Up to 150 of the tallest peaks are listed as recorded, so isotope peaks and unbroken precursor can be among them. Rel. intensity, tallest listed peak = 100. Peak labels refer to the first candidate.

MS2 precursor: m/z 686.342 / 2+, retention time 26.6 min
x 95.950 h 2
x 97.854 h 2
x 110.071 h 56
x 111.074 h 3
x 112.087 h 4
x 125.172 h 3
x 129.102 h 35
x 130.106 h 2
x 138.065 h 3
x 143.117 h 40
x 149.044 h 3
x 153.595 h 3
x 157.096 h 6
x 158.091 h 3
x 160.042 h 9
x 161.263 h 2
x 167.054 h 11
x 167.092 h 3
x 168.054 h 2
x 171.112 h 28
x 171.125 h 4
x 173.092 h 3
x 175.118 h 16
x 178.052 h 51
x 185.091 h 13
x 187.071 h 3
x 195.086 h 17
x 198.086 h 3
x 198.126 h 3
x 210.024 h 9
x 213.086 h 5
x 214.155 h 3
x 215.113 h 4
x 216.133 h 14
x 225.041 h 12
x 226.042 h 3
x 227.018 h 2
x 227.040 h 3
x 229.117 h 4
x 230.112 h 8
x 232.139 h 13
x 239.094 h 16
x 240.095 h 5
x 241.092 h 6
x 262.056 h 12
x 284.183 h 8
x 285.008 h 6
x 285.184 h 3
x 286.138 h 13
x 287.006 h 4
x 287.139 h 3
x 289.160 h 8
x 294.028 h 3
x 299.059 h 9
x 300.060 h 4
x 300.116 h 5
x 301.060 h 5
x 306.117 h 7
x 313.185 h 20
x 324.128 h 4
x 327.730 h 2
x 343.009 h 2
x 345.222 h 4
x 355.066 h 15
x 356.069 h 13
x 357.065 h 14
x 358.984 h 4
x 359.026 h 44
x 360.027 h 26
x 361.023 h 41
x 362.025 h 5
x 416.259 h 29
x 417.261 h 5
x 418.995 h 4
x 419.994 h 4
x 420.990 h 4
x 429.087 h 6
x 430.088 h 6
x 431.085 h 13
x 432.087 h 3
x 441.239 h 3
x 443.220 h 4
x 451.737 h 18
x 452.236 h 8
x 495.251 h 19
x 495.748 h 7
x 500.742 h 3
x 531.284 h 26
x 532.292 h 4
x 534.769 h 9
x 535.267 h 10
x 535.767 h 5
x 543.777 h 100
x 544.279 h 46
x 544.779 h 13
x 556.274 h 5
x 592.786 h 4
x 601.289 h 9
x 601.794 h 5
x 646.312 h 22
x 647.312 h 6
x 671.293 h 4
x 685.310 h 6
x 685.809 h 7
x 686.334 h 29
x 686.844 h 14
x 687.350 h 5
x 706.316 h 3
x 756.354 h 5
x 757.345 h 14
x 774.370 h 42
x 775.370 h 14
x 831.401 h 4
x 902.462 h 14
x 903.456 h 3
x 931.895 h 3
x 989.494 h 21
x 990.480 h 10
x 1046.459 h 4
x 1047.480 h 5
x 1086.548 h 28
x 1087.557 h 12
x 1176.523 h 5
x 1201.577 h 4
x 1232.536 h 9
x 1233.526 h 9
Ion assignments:
112.087 → immonium R-NH3
143.117 → a2
157.096 → int. PS-CO
158.091 → y1-NH3
171.112 → b2
175.118 → y1
185.091 → int. PS
187.071 → int. DA
213.086 → int. DP
215.113 → y2-NH3
216.133 → int. SK
229.117 → int. LD
232.139 → y2
286.138 → b3
287.139 → b3 M+1
300.116 → int. DPS
313.185 → int. PSK
345.222 → y3
416.259 → y4
417.261 → y4 M+1
443.220 → y8-NH3²⁺
451.737 → y8²⁺
452.236 → y8²⁺ M+1
495.251 → y9²⁺
495.748 → y9²⁺ M+1
531.284 → y5
532.292 → y5 M+1
534.769 → y10-H2O²⁺
535.267 → y10-NH3²⁺
535.767 → y10-NH3²⁺ M+1
543.777 → y10²⁺
544.279 → y10²⁺ M+1
544.779 → y10²⁺ M+2
601.289 → y11²⁺
601.794 → y11²⁺ M+1
646.312 → y6
647.312 → y6 M+1
671.293 → int. PSKQDD
756.354 → y7-H2O
757.345 → y7-NH3
774.370 → y7
775.370 → y7 M+1
902.462 → y8
989.494 → y9
1086.548 → y10
1087.557 → y10 M+1
1201.577 → y11
Best candidate: GLDPSKQDDAIGR (99%)
Modified residues: none
Chemical formula: C56H94N18O22
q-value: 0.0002
Protein: Dyp-type peroxidase (NITMOv2_0083, A0A0K2G6G9)
Organism: Nitrospira moscoviensis
Residues the ladder does not order: G1-L2

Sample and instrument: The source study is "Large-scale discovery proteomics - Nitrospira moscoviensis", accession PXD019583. The sample was sourced from Nitrospira moscoviensis. Sample details: run type: fraction series; strain: M-1; genome: NZ_CP011801.1; material: cells; medium: NOB mineral salts medium with nitrite; setting: membrane bioreactor, steady state; extract: soluble protein fraction, high pH reversed-phase fractionated; fraction: high pH fraction 2. Digestion protease: trypsin. What were the spectra measured on? Q Exactive.